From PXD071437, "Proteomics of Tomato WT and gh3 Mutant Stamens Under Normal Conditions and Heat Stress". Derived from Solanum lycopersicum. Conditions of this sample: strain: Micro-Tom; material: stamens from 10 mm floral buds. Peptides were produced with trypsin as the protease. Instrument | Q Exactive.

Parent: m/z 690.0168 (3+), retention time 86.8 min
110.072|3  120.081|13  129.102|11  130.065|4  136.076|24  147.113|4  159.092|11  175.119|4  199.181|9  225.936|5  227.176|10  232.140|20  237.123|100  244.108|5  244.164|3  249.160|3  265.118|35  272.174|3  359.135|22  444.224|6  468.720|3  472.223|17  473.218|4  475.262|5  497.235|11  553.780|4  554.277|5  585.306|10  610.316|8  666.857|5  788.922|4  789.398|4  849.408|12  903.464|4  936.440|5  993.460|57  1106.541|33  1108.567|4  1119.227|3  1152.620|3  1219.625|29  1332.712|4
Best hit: TYIDGWILLGSSATDKDGR - 99%
Modifications: none | Mass error: +0.6 ppm | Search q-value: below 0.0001 | Order not shown by the fragments: T1-Y2, I3-W6, S12-D15, K16-D17
Identified fragments: 237.123: a2; 993.460: y10; 265.118: b2; 1106.541: y11; 1219.625: b11; 136.076: Y immonium; 359.135: int. DGW; 232.140: y2; 472.223: int. IDGW; 849.408: b7; 497.235: y10++; 159.092: W immonium; 227.176: int. IL; 199.181: int. IL-CO; 610.316: y12++; 554.277: y11++ 13C; 666.857: y13++; 475.262: y4; 936.440: y9; 244.108: int. GW; 553.780: y11++; 175.119: y1; 1332.712: y13; 468.720: y9++